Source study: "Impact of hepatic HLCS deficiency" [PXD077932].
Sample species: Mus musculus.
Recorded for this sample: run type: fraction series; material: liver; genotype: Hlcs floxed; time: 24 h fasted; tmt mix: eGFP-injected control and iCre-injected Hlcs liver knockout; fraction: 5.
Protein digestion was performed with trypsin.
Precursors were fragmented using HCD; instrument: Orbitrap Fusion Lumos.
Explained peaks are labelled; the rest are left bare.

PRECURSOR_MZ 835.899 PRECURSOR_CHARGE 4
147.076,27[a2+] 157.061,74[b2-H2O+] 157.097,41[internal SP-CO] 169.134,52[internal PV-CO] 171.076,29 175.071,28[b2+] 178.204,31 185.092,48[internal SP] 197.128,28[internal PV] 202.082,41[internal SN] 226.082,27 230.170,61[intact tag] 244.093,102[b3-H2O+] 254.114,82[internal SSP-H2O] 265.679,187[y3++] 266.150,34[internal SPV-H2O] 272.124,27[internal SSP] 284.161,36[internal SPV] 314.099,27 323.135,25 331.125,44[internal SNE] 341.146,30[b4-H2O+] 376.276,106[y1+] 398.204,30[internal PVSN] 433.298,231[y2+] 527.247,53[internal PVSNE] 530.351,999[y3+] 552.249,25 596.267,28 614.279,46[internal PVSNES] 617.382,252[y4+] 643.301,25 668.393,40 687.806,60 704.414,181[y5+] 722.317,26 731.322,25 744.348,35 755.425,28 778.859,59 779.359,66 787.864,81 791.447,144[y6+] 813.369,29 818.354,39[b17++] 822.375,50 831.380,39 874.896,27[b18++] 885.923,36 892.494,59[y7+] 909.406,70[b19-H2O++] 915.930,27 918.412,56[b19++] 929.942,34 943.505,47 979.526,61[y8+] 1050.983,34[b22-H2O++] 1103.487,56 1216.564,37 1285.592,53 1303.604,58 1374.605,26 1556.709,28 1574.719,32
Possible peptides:
1. SSSPSSPAAVNHHSSSDISPVSNESTSSSPGK(+229.16), 90%
Modified residues: a TMT 6/10/11-plex tag on K32 | Molecular formula: C133[13C]4H219N40[15N]O56 | Theoretical neutral mass: 3339.5654 Da | Explained intensity: 74% | Organism: Mus musculus | Precursor neutral mass: 3339.567 Da | Residues the ladder does not order: S3-D17, P20-E24